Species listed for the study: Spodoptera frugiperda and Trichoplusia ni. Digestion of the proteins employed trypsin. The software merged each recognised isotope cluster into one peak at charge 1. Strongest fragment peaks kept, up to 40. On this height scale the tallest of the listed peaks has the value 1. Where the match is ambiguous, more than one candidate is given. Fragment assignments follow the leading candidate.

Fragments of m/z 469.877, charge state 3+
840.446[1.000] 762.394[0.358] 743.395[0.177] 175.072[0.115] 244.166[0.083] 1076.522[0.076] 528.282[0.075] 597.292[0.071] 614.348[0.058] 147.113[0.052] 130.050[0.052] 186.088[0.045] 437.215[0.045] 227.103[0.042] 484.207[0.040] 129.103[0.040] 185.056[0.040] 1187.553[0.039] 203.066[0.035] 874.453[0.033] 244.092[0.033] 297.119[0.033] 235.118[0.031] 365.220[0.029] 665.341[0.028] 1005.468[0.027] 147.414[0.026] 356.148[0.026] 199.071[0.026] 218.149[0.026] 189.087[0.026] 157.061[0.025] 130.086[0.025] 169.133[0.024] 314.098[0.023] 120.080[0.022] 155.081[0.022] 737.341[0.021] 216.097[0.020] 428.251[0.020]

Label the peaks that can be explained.
147.113  y1
218.149  y2
365.220  y3
528.282  y4
665.341  y5
762.394  y6
1005.468  y8
1076.522  y9
203.066  b2
129.103  y1-H2O
130.086  y1-NH3
437.215  y7-H2O++
1187.553  y10-H2O
185.056  b2-H2O
314.098  b3-H2O
175.072  a2
120.080  immonium F

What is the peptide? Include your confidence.
DSEANEPHYFAK
Probability correct: 0.99
Other possibilities: nothing close

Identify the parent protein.
SFRICE_007299 (LOC126913093, A0A2H1WM04, Spodoptera frugiperda), residues 283 to 294; it is shared, with other genes numbering 1.

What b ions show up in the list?
b2.

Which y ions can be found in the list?
y1, y2, y3, y4, y5, y6, y8 and y9.